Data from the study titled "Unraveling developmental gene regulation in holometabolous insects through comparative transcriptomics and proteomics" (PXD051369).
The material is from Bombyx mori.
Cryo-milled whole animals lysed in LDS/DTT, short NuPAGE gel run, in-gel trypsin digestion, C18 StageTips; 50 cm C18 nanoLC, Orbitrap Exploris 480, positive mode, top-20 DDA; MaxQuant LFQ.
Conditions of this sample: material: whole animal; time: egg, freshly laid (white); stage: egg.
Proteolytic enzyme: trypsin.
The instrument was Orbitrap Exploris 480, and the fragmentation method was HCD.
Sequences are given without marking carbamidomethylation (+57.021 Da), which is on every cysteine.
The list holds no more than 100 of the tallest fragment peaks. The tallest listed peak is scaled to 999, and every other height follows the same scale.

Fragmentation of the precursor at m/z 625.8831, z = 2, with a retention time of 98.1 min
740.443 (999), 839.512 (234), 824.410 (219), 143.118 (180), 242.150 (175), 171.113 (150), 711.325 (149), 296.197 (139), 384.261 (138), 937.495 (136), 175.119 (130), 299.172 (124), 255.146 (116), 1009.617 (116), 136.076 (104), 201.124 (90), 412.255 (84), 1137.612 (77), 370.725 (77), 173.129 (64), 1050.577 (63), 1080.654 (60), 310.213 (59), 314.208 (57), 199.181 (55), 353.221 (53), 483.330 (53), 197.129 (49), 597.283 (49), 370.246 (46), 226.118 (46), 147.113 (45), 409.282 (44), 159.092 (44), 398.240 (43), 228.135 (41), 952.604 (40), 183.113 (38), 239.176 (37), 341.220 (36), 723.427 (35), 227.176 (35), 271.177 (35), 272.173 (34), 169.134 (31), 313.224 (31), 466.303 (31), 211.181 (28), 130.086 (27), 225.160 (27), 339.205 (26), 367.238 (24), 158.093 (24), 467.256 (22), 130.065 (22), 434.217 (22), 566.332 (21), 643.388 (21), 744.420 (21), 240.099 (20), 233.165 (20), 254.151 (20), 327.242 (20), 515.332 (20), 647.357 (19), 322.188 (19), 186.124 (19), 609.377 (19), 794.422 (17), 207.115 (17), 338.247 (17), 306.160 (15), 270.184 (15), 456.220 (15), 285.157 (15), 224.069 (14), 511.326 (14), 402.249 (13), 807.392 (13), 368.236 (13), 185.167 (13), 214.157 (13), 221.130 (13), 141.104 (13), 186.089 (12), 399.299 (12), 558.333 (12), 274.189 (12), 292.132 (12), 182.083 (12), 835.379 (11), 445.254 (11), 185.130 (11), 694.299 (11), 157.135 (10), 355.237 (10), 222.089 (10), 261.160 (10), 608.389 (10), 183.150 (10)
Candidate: GLAGLVPQLQVR
Estimated confidence: almost certain, 99%
Mods: none
Formula: C56H99N17O15
Calculated monoisotopic mass: 1249.7507 Da
Error: +0.8 ppm
Matched intensity: 55%
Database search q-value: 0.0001
Precursor neutral mass: 1249.752 Da
Order not fixed by the main ion series: G1-L2
Identified fragments: y1 +R 175.119; y2 +V 274.189; y3 +Q 402.249; y4 +L 515.332; y5 +Q 643.388; y6 +P 740.443; y6++ 370.725; y7 +V 839.512; y8 +L 952.604; y9 +G 1009.617; y10 +A 1080.654; b2 +GL 171.113; b3 +A 242.150; b4 +G 299.172; b5 +L 412.255; b6 +V 511.326; y1-NH3 158.093; a2 143.118; a3 214.157; a4 271.177; a5 384.261; a6 483.330; int. LA-CO 157.135; int. VP-CO 169.134; int. LA 185.130; int. VP 197.129; int. PQ 226.118; int. QV 228.135; int. GLV 270.184; int. LVP 310.213; int. PQL 339.205; int. LQV 341.220; int. LAGL 355.237; int. PQLQV 566.332
Another precursor seems to contribute: ISLLLNYQMR, charge 2, m/z 625.85; its peaks: b2 201.124; y2 306.160; b3 314.208; y3 434.217; y4 597.283; y5 711.325; y6 824.410; y7 937.495; y8 1050.577; y9 1137.612